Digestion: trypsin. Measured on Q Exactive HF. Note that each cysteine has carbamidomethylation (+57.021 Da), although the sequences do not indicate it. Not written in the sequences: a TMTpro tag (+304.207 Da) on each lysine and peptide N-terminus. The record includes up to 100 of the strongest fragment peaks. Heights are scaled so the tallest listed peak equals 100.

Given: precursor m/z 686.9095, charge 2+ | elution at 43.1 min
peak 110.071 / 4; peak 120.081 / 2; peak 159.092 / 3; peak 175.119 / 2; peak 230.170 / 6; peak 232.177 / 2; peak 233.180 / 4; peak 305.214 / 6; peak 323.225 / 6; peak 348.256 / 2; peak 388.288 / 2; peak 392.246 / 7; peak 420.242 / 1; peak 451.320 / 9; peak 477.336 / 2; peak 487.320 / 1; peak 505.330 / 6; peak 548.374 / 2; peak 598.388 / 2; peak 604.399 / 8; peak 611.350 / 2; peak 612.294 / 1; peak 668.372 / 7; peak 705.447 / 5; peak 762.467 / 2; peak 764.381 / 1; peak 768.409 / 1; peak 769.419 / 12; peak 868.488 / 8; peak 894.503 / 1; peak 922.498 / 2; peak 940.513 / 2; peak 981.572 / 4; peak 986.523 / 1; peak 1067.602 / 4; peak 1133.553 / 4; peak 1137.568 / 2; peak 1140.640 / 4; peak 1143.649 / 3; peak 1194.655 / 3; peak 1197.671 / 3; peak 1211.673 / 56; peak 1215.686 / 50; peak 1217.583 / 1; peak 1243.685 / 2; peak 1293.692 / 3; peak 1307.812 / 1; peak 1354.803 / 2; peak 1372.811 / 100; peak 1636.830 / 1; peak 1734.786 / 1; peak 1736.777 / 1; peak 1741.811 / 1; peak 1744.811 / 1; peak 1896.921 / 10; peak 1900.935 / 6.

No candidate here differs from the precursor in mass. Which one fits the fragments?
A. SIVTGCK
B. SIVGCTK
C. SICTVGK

SIVTGCK, listed as A. For the b and y ions, the match counts are 12 for A, 8 for B and 6 for C.

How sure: 99%
Ions assigned:
mz,ion
305.21,cleaved tag
392.25,b1
451.32,y1
477.34,a2
487.32,b2-H2O
505.33,b2
604.40,b3
611.35,y2
668.37,y3
705.45,b4
762.47,b5
769.42,y4
868.49,y5
894.50,a6
922.50,b6
981.57,y6
1372.81,precursor